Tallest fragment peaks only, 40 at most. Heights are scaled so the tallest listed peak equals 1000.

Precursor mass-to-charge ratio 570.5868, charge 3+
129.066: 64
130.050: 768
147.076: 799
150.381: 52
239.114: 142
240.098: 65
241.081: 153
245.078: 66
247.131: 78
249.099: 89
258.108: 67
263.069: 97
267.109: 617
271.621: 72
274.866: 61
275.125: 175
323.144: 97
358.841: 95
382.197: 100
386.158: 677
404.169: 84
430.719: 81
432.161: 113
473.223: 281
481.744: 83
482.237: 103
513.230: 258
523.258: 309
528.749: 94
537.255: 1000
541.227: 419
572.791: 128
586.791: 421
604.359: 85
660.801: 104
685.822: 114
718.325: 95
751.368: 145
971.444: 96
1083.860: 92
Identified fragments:
y1 147.076
b2 267.109
b3 404.169
b4 541.227
b6 751.368
b8 2+ 473.223
b9 2+ 537.255
b10 2+ 586.791
y1-H2O 129.066
y1-NH3 130.050
y2-H2O 258.108
b2-H2O 249.099
b3-H2O 386.158
b9-NH3 2+ 528.749
a2 239.114
a4 513.230
int DE 245.078
int HH-CO 247.131
int M(ox)D 263.069
int HH 275.125
int HGQ 323.144
Peptide: HEHHPLHGQVM(ox)DEQ
Match probability: 0.99
Monoisotopic mass: 1708.7376 Da
Share of listed intensity explained: 76%
Backbone bonds with an ion: 8 of 13
Observed mass: 1708.739 Da
Residues the ladder does not order: H1-E2, P5-L6, H7-G8, M11-E13

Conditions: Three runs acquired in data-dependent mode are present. Protease: trypsin. Fragmentation | HCD.